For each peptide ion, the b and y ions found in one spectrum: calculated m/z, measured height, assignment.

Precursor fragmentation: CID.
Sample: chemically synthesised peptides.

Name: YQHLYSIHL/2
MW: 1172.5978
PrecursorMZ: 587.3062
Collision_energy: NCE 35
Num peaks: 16
269.1608 24 y2
292.1292 23 b2
382.2449 4 y3
396.6874 2 b6(2+)
429.1881 26 b3
441.7452 100 y7(2+)
469.2769 21 y4
505.7745 2 y8(2+)
521.7589 91 b8(2+)
542.2722 23 b4
632.3402 49 y5
705.3355 17 b5
745.4243 37 y6
792.3675 4 b6
882.4832 85 y7
905.4516 18 b7

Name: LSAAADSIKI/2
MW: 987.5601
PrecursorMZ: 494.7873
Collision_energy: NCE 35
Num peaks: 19
201.1234 29 b2
260.1969 33 y2
272.1605 7 b3
343.1976 19 b4
373.2809 3 y3
394.7292 11 y8(2+)
414.2347 17 b5
429.2400 35 b9(2+)
438.2453 3 y9(2+)
460.3130 11 y4
529.2617 21 b6
575.3399 26 y5
616.2937 4 b7
646.3770 45 y6
717.4141 37 y7
729.3777 51 b8
788.4512 100 y8
857.4727 53 b9
875.4833 22 y9

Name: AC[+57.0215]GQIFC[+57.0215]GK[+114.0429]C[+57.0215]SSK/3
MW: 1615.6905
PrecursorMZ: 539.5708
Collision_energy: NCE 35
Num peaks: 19
232.0750 13 b2
289.0965 1 b3
390.6871 2 y6(2+)
417.1551 3 b4
470.7024 5 y7(2+)
481.2075 2 y4
530.2391 13 b5
544.2366 1 y8(2+)
600.7786 16 y9(2+)
664.8079 13 y10(2+)
677.3076 4 b6
693.3187 100 y11(2+)
723.3454 2 y5
735.7997 1 b12(2+)
773.3340 7 y12(2+)
780.3669 7 y6
837.3382 1 b7
940.3975 3 y7
1087.4659 2 y8

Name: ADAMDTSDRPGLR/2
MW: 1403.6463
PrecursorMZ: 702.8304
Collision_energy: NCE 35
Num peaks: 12
258.1085 2 b3
442.2773 14 y4
451.2462 28 y8(2+)
504.1759 1 b5
508.7596 2 y9(2+)
574.2798 1 y10(2+)
598.3784 18 y5
609.7984 100 y11(2+)
667.3119 2 y12(2+)
807.2825 5 b8
963.3836 5 b9
1230.5419 3 b12

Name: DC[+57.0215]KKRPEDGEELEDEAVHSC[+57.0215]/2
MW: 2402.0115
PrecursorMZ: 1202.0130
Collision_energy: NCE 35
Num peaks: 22
403.1394 13 y3
404.1598 2 b3
502.2079 3 y4
532.2548 1 b4
573.2449 7 y5
688.3559 7 b5
702.2875 20 y6
817.3145 9 y7
851.3729 1 b14(2+)
914.4512 24 b7
915.8942 11 b15(2+)
946.3571 3 y8
951.4127 5 b16(2+)
1000.9469 11 b17(2+)
1029.4781 100 b8
1059.4412 8 y9
1064.4843 7 y18(2+)
1069.4764 69 b18(2+)
1086.4996 3 b9
1112.9924 38 b19(2+)
1144.4995 86 y19(2+)
1188.4838 3 y10